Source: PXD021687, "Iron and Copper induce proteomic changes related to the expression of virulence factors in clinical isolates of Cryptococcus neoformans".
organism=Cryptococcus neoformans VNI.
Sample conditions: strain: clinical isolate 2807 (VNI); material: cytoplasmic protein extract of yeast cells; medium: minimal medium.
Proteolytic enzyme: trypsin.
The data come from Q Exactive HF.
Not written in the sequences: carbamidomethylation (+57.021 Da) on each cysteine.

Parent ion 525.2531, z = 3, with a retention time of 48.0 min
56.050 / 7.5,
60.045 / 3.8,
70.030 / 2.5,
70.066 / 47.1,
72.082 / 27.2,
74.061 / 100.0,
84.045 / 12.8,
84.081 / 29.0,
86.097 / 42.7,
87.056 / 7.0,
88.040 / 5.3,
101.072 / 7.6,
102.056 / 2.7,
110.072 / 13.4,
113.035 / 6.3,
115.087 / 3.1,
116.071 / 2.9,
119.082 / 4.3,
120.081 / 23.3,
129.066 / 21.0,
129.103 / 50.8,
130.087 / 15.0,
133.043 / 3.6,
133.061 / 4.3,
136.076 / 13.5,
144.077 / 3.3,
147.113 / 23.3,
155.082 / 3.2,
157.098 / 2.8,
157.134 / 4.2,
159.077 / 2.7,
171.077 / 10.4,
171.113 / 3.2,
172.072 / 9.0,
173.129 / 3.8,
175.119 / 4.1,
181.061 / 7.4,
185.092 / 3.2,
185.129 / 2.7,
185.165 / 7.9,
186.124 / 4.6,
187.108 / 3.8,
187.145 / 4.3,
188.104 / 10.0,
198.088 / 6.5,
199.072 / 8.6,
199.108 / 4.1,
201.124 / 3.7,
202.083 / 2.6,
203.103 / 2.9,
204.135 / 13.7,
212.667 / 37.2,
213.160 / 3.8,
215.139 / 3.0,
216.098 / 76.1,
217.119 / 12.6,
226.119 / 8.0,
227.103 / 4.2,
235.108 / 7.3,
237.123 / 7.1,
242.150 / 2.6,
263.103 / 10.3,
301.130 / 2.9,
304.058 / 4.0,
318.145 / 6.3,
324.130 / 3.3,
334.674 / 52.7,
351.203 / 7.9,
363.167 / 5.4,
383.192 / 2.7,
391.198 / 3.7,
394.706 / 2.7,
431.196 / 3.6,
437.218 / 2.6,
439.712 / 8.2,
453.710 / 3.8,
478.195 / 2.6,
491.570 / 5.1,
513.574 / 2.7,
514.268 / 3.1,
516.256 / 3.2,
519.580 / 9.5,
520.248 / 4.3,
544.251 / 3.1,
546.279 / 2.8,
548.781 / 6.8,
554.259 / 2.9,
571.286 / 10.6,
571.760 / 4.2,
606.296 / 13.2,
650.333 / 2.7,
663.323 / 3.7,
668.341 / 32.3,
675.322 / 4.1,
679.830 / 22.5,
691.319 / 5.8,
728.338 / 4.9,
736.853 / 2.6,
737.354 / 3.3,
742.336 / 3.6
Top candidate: TNFDKYHPGYFGK
Probability correct: 99%
Alternatives: n/a
PTMs: none
Chemical formula: C75H100N18O20
Intensity explained: 63%
Bond coverage: 10 of 12
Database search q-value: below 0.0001
Source protein: Large subunit ribosomal protein L27Ae (CNAG_03747, J9VFV3)
Order not fixed by the main ion series: K5-H7
Ions assigned: [(70.066, "immonium P"), (74.061, "y1++"), (84.081, "immonium K-NH3"), (87.056, "immonium N"), (88.040, "immonium D"), (110.072, "immonium H"), (120.081, "immonium F"), (129.103, "y1-H2O+"), (130.087, "y1-NH3+"), (136.076, "immonium Y"), (147.113, "y1+"), (155.082, "internal-PG"), (186.124, "y2-H2O+"), (187.108, "y2-NH3+"), (188.104, "a2+"), (198.088, "b2-H2O+"), (199.072, "b2-NH3+"), (204.135, "y2+"), (216.098, "b2+"), (235.108, "internal-FD-CO"), (263.103, "internal-FD"), (301.130, "internal-YH"), (318.145, "internal-PGY"), (334.674, "y6++"), (351.203, "y3+"), (363.167, "b3+"), (391.198, "internal-FDK"), (453.710, "b7++"), (478.195, "b4+"), (491.570, "y12+++"), (514.268, "y4+"), (519.580, "prec-NH3+++"), (544.251, "internal-DKYH"), (548.781, "y9++"), (554.259, "y5-NH3+"), (571.286, "y5+"), (668.341, "y6+"), (679.830, "y11++"), (728.338, "y12-NH3++"), (736.853, "y12++"), (737.354, "y12++ isotope")]